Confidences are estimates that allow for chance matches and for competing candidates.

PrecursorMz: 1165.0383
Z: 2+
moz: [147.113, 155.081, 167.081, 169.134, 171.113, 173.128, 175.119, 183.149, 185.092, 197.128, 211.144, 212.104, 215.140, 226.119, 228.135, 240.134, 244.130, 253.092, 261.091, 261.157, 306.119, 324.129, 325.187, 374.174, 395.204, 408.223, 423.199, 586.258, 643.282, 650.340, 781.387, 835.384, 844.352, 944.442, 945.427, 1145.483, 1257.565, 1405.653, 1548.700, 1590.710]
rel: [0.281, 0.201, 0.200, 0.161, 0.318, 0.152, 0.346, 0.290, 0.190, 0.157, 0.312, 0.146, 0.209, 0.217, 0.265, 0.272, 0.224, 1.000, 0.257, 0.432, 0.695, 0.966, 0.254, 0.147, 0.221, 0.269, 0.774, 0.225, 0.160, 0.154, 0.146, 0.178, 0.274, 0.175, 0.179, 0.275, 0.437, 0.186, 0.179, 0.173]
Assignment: HDAVYGPADTMVQYMELFNK (0.99)
Calculated mass: 2328.0555 Da; Precursor mass error: +2.8 ppm; Intensity explained: 69%; Bonds covered: 12 of 19; From protein: Mediator of RNA polymerase II transcription subunit 20 (MED20, Q9H944); Location: 180-199; Taxon: Homo sapiens; Precursor neutral mass: 2328.062 Da; Order taken from the database: H1-D2, P7-V12, E16-L17
Peaks accounted for: 147.113 = y1 | 155.081 = internal GP | 171.113 = internal AV | 226.119 = internal GPA | 228.135 = internal VQ | 244.130 = y2-NH3 | 253.092 = b2 | 261.091 = internal ME | 261.157 = y2 | 306.119 = b3-H2O | 324.129 = b3 | 374.174 = internal MEL | 395.204 = a4 | 408.223 = y3 | 423.199 = b4 | 586.258 = b5 | 643.282 = b6 | 650.340 = y5 | 781.387 = y6 | 835.384 = y14-NH3++ | 944.442 = y7 | 945.427 = y16-NH3++ | 1257.565 = b12 | 1548.700 = b14

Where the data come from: The sample comes from Homo sapiens. Sample conditions: material: cells; extract: streptavidin pull-down of biotinylated proteins. Protein cleavage by trypsin. Spectra were acquired on Q Exactive HF. Multiply charged fragments may be listed at their singly charged m/z, since the data were charge-deconvoluted.